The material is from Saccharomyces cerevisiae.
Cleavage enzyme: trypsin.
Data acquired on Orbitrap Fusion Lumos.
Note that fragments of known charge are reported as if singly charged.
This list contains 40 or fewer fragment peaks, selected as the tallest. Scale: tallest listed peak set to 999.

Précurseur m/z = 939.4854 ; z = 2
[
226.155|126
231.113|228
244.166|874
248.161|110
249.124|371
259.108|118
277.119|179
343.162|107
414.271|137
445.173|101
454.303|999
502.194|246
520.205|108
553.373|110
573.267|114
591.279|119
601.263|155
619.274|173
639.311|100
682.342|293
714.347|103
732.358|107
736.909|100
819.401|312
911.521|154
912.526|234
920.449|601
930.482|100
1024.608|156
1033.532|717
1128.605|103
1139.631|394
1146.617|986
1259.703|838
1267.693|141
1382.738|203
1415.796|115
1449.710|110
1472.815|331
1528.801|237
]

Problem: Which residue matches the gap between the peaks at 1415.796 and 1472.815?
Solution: A residue mass of 57.021, that of glycine (G), matches the observed gap of 57.019.

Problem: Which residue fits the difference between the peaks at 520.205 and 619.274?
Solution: The peaks are 99.069 apart, matching valine (V) with residue mass 99.068.

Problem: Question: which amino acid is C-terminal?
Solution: It is lysine (K).

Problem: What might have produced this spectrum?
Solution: EFEGGVIIITHSAEFTK (high)

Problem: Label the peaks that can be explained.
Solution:
1146.617 y10
1259.703 y11
1033.532 y9
920.449 y8
249.124 a2
1472.815 y14
819.401 y7
682.342 y6
502.194 b5-H2O
277.119 b2
619.274 b6
601.263 b6-H2O
591.279 a6
259.108 b2-H2O
1415.796 y13
248.161 y2
520.205 b5
343.162 int EGGV
732.358 b7
714.347 b7-H2O
1128.605 y10-H2O
445.173 b4-H2O
736.909 y14++
930.482 precursor-H2O++

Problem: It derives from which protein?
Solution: Elongation factor 3A (YEF3, P16521), residues 941 to 957.

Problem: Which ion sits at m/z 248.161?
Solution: The identity of the m/z 248.161 peak is y2: the last 2 residues (TK), charge 1+.

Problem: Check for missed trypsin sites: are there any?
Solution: No missed sites.